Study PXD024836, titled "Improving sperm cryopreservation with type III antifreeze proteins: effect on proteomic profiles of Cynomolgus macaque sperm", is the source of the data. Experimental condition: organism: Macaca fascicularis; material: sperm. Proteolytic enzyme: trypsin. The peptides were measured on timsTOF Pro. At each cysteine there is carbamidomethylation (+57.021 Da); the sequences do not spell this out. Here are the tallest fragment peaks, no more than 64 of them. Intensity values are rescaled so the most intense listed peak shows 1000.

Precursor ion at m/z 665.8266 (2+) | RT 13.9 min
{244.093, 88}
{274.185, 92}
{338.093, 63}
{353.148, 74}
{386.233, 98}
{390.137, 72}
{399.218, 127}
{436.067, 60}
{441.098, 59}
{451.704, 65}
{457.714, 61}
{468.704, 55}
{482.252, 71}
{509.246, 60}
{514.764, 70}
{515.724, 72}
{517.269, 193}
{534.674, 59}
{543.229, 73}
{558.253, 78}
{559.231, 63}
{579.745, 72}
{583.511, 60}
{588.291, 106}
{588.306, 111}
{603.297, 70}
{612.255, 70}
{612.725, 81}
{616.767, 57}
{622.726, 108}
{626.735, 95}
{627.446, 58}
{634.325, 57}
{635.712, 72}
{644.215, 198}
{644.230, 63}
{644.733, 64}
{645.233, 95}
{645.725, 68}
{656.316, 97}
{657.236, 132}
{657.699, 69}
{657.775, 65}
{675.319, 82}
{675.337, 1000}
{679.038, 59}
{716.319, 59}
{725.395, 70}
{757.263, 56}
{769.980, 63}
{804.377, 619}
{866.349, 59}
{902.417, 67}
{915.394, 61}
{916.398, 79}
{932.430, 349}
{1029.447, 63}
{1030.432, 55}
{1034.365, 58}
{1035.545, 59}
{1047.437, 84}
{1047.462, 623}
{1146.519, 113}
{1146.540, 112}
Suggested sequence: LAVDQESADQVR - almost certain, 99%
Mods: none
Elemental formula: C54H91N17O22
Error: -10.4 ppm
Backbone bonds with an ion: 8 of 11
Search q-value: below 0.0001
Observed mass: 1329.639 Da
Residues the ladder does not order: L1-A2, D9-Q10, V11-R12
Fragment annotation:
{244.093, 88} (?)
{274.185, 92} (y2)
{338.093, 63} (?)
{353.148, 74} (?)
{386.233, 98} (?)
{390.137, 72} (?)
{399.218, 127} (b4)
{436.067, 60} (?)
{441.098, 59} (?)
{451.704, 65} (?)
{457.714, 61} (y8-H2O²⁺)
{468.704, 55} (?)
{482.252, 71} (?)
{509.246, 60} (?)
{514.764, 70} (?)
{515.724, 72} (y9-NH3²⁺)
{517.269, 193} (y4)
{534.674, 59} (?)
{543.229, 73} (?)
{558.253, 78} (?)
{559.231, 63} (?)
{579.745, 72} (?)
{583.511, 60} (?)
{588.291, 106} (?)
{588.306, 111} (y5)
{603.297, 70} (?)
{612.255, 70} (?)
{612.725, 81} (?)
{616.767, 57} (?)
{622.726, 108} (?)
{626.735, 95} (?)
{627.446, 58} (?)
{634.325, 57} (?)
{635.712, 72} (?)
{644.215, 198} (?)
{644.230, 63} (?)
{644.733, 64} (?)
{645.233, 95} (?)
{645.725, 68} (?)
{656.316, 97} (b6)
{657.236, 132} (?)
{657.699, 69} (?)
{657.775, 65} (?)
{675.319, 82} (?)
{675.337, 1000} (y6)
{679.038, 59} (?)
{716.319, 59} (?)
{725.395, 70} (?)
{757.263, 56} (?)
{769.980, 63} (?)
{804.377, 619} (y7)
{866.349, 59} (?)
{902.417, 67} (?)
{915.394, 61} (?)
{916.398, 79} (?)
{932.430, 349} (y8)
{1029.447, 63} (y9-H2O)
{1030.432, 55} (y9-NH3)
{1034.365, 58} (?)
{1035.545, 59} (?)
{1047.437, 84} (?)
{1047.462, 623} (y9)
{1146.519, 113} (?)
{1146.540, 112} (y10)